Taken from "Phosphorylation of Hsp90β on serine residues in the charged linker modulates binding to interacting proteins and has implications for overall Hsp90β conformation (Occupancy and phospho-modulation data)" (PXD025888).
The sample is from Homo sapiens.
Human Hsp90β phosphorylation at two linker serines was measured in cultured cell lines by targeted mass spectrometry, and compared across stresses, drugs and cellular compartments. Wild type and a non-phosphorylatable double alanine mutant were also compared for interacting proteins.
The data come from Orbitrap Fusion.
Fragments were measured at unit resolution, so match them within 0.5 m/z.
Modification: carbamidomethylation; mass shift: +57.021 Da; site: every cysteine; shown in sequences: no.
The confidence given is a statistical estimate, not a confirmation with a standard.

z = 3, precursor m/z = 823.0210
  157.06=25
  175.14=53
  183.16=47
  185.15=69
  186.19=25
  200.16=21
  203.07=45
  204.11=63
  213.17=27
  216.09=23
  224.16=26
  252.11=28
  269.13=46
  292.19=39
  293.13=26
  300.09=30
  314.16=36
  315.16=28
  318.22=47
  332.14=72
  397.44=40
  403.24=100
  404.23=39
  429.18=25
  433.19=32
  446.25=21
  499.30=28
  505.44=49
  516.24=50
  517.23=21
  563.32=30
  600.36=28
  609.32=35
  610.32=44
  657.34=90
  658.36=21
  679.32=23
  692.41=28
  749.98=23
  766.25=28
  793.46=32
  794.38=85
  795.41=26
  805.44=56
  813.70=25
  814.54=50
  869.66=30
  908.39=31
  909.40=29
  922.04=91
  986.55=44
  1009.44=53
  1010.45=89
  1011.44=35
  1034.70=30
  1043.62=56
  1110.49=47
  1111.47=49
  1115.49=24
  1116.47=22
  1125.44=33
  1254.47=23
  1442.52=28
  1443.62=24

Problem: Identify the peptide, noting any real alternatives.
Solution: NGPLNESQEDEEDSEHGTSLNR(+10.01)
Assignment confidence: 99%
Other contenders: none

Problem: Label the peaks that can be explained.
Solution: 922.04: y16^2+ | 657.34: y6 | 1010.45: y9 | 794.38: y7 | 185.15: y1 | 1043.62: y18^2+ | 814.54: y14^2+ | 269.13: b3 | 986.55: y17^2+ | 1011.44: y9 iso1 | 1125.44: y10 | 563.32: y10^2+ | 499.30: y4 | 766.25: y20^3+ | 252.11: b3-NH3 | 600.36: y5 | 692.41: y12^2+ | 795.41: y7 iso1 | 1254.47: y11 | 749.98: y13^2+ | 658.36: y6 iso1